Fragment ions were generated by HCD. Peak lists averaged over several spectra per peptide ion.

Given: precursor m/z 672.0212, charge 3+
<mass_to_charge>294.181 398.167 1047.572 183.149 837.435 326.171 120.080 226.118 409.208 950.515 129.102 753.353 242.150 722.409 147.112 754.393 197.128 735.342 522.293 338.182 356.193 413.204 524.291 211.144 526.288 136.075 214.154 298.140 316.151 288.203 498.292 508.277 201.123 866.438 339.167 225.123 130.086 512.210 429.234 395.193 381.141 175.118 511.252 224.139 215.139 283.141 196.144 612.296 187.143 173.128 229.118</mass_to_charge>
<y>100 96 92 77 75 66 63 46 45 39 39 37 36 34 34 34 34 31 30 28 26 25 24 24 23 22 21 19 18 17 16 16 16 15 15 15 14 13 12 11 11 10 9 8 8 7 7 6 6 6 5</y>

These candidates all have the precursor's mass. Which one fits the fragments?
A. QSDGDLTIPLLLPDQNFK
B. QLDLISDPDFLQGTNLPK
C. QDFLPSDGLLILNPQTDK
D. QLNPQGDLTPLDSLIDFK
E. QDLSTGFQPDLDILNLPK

D. Matched b and y ions by option: 3 for A, 2 for B, 1 for C, 13 for D and 1 for E.

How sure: 99%
Peaks accounted for: y2 294.181, int. PQGD 398.167, y9 1047.572, int. PL-CO 183.149, y7 837.435, int. PLD 326.171, imm. F 120.080, int. PQ 226.118, y3 409.208, y8 950.515, y1-H2O 129.102, b7 753.353, b2 242.150, y6 722.409, y1 147.112, int. LT-H2O 197.128, b7-H2O 735.342, y4 522.293, b3-H2O 338.182, b3 356.193, int. PLDS 413.204, y9^2+ 524.291, int. PL 211.144, int. PLDSL 526.288, a2 214.154, int. LDS-H2O 298.140, int. LDS 316.151, int. SL 201.123, b8 866.438, b3-NH3 339.167, b2-NH3 225.123, y1-NH3 130.086, int. LDSL 429.234, int. PQGDL 511.252, b2-H2O 224.139, int. LT 215.139, int. PQG 283.141, int. PQGDLT 612.296, int. LT-CO 187.143, int. SL-CO 173.128, int. DL 229.118